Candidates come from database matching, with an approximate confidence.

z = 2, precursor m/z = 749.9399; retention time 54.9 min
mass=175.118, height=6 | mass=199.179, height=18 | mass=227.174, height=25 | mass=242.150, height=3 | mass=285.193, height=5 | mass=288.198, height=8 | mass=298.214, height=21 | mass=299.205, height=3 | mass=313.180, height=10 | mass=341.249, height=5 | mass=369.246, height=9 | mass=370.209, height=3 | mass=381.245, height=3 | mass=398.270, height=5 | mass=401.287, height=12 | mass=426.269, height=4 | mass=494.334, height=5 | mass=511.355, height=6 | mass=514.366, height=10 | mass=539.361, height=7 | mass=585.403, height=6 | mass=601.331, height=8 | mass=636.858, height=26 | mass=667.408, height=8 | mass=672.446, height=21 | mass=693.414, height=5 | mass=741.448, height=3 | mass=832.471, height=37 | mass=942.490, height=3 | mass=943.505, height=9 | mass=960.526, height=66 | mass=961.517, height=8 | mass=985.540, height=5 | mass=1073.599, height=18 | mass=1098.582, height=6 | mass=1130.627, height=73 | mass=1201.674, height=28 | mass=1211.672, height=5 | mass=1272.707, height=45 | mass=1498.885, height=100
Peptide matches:
#1 LLAAGLQC(cam)SALLLR, almost certain, 99%
PTMs: carbamidomethylation on C8
Calculated mass: 1497.8701 Da
Mass error: -3.2 ppm
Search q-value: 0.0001
Measured neutral mass: 1497.865 Da
Residues whose order the peaks leave open: none
Ion assignments:
y1 175.118
y2 288.198
y3 401.287
y4 514.366
y5 585.403
y6 672.446
y7 832.471
y8 960.526
y9 1073.599
y10 1130.627
y11 1201.674
y11^2 601.331
y12 1272.707
y12^2 636.858
b2 227.174
b3 298.214
b4 369.246
b5 426.269
b6 539.361
b7 667.408
b11 1098.582
b12 1211.672
y8-NH3 943.505
a2 199.179
a5 398.270
a6 511.355
int. LQ 242.150
int. AGLQ 370.209

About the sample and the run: Digest: trypsin.